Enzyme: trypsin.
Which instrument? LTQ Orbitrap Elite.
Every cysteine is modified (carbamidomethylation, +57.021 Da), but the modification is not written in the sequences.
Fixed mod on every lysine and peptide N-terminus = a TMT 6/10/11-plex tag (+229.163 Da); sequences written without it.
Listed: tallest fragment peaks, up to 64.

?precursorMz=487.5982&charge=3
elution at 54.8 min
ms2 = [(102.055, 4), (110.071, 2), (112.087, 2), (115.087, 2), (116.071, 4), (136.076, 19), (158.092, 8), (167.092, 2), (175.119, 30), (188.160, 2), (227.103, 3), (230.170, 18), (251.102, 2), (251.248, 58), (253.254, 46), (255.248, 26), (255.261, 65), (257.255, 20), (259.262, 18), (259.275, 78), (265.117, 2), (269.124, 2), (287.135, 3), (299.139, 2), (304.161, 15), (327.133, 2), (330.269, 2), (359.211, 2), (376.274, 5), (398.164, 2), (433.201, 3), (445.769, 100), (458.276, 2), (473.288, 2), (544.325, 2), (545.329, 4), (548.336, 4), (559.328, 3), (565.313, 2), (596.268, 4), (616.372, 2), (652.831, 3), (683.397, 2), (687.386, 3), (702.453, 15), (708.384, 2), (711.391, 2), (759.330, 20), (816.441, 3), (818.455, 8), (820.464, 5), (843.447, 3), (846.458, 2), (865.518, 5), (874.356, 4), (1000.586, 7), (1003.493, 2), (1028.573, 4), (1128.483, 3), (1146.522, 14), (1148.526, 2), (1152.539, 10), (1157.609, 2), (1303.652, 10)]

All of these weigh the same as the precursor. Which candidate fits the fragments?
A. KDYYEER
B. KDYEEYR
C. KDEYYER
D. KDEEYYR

(A)
The b and y ions that match come to 9 for A, 6 for B, 6 for C and 4 for D.

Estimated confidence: 99%
Identified fragments: 102.06: Imm-E, 112.09: Imm-R-NH3, 136.08: Imm-Y, 158.09: y1-NH3, 175.12: y1, 230.17: cleaved tag, 287.14: y2-NH3, 304.16: y2, 433.20: y3, 596.27: y4, 702.45: b2, 759.33: y5, 865.52: b3, 874.36: y6, 1000.59: a4, 1028.57: b4